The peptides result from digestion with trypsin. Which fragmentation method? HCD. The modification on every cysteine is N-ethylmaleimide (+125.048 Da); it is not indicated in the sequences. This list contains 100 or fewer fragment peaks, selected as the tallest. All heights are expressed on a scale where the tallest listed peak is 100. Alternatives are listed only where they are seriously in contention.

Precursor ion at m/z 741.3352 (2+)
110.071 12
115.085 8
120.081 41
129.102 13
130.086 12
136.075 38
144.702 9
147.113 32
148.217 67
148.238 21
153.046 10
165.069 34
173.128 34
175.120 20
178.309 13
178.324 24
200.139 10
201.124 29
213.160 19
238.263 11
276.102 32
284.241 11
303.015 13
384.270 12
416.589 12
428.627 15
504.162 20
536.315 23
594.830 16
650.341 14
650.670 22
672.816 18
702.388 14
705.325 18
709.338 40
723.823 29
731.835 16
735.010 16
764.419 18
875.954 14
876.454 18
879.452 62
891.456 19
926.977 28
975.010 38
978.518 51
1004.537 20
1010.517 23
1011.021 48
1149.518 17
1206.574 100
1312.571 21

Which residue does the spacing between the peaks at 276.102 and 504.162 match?
That is a gap of 228.060, so it matches cysteine (C) with N-ethylmaleimide (residue mass 228.057).

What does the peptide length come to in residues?
The peptide is 11 residues long.

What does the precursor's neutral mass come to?
Neutral mass: 1480.656 Da; formula: (m/z − 1.00728) × 2.

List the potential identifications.
M(ox)QCVDVEFLEK (almost certain, 99%)

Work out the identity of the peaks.
y1 +K (147.113), y4 +FLE (536.315), y6 +VE (764.419), y7 +D (879.452), y8 +V (978.518), y9 +C (1206.574), b2 +M(ox)Q (276.102), b3 +C (504.162), y1-H2O (129.102), y1-NH3 (130.086), precursor-CH4SO^2+ (709.338), imm F (120.081)